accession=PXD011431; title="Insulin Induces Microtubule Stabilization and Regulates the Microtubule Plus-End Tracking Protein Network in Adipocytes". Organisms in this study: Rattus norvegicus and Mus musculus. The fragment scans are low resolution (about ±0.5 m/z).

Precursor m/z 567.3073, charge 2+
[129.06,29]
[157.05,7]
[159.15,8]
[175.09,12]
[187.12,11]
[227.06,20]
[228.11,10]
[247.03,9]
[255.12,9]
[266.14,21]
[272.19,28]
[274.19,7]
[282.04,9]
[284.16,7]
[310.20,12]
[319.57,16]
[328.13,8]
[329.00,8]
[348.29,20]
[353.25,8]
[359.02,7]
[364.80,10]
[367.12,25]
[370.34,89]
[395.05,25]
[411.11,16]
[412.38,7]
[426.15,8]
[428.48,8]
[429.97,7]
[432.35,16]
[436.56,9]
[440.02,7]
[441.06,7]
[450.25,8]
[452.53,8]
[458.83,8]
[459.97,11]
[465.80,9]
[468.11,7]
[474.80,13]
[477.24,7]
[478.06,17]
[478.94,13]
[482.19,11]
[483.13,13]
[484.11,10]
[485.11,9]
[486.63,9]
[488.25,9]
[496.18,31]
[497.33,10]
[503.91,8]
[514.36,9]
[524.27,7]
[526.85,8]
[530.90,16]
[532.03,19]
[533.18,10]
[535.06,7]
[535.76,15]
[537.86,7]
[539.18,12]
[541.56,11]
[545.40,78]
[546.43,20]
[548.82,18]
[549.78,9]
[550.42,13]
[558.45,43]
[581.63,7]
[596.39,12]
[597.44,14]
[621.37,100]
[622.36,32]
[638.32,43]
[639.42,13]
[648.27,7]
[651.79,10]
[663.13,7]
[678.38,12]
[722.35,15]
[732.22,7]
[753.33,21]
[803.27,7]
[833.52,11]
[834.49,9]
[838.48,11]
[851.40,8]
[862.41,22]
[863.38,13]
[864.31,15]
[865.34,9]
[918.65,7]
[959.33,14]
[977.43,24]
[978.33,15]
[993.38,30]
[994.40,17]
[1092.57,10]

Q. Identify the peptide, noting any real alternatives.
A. [-18.0106]-EGPETPLRPR
Match confidence: 99%

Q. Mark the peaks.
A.
175.09	y1
272.19	y2
638.32	y5
370.34	y6 2+
266.14	b3
395.05	b4
496.18	b5
862.41	b8
157.05	y1-H2O
255.12	y2-NH3
524.27	y4-NH3
621.37	y5-NH3
851.40	y7-NH3
367.12	a4
468.11	a5
558.45	p-H2O 2+
497.33	b5 13C
622.36	y5-NH3 13C
639.42	y5 13C
863.38	b8 13C